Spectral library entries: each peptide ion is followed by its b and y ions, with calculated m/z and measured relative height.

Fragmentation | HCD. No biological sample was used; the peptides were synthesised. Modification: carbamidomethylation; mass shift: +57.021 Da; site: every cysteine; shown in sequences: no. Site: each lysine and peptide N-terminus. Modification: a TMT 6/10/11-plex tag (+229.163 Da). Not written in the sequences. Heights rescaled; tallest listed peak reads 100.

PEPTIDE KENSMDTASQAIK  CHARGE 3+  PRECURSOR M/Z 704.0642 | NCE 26
358.7390 11 b2++
376.2757 56 y1
459.2765 6 b4++
489.3598 44 y2
524.7967 17 b5++
560.3969 56 y3
582.3102 100 b6++
632.8340 33 b7++
668.3526 83 b8++
688.4555 22 y4
711.8686 39 b9++
775.4875 39 y5
775.8979 56 b10++
811.4164 78 b11++
846.5247 17 y6
867.9585 28 b12++
947.5723 33 y7
1062.5992 6 y8
1335.6979 6 b8

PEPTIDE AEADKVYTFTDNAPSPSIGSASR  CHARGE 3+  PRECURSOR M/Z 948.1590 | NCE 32
175.1190 12 y1
301.2073 12 b1
477.2416 12 y5
487.2896 12 b5++
536.8238 25 b6++
616.3140 38 b4
618.3555 38 b7++
668.8793 38 b8++
742.4135 25 b9++
774.4105 25 y8
792.9373 12 b10++
850.4508 75 b11++
907.4723 62 b12++
942.9908 50 b13++
958.4952 100 y10
1029.5323 12 y11
1114.0814 25 y19++
1143.5753 50 y12
1258.6022 12 y13
1359.6499 12 y14

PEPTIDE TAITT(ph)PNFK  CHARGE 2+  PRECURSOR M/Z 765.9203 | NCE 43
331.2179 58 b1
376.2757 43 y1
402.2550 100 b2
515.3391 42 b3
523.3442 25 y2
616.3867 14 b4
637.3871 12 y3
734.4398 44 y4